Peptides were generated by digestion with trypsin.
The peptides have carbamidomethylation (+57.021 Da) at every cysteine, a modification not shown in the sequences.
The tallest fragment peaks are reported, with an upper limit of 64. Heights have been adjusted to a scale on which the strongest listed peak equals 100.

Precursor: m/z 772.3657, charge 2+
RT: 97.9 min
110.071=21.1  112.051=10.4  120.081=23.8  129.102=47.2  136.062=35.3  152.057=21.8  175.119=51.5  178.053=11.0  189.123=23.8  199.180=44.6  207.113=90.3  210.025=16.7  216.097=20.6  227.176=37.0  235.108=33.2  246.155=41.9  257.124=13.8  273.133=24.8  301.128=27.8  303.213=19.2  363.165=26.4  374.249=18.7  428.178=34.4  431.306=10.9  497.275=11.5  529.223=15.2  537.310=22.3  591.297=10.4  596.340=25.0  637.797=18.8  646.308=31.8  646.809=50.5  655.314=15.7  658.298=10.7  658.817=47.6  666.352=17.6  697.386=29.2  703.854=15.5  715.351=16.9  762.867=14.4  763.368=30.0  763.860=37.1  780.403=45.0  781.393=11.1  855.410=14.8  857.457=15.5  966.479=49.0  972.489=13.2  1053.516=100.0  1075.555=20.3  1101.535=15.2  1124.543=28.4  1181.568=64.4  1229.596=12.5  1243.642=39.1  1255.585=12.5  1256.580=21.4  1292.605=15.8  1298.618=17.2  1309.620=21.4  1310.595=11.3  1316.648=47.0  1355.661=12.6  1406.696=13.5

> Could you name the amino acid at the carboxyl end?
Arginine, written R.

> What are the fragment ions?
120.08,Imm-F
175.12,y1
207.11,a2
216.10,internal-QS
235.11,b2
257.12,internal-QQ
273.13,internal-WN-CO
301.13,internal-WN
303.21,y2
363.17,b3
374.25,y3
537.31,y4
591.30,y9^2+
646.31,y10-H2O^2+
646.81,y10-NH3^2+
655.31,y10^2+
666.35,y5
763.37,precursor-H2O^2+
763.86,precursor-NH3^2+
780.40,y6
966.48,y7
1053.52,y8
1181.57,y9
1292.61,y10-NH3
1309.62,y10

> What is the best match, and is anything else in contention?
- SFQQSWNEYAKR (prob. 0.99)

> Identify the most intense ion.
The ion y8 gives the peak at m/z 1053.516; it corresponds to the last 8 residues (SWNEYAKR), charge 1+.

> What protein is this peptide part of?
Hydroxymethylglutaryl-CoA synthase (mvaS, A0A380DX60), residues 208 to 219; the same sequence is also encoded elsewhere (other genes: 1).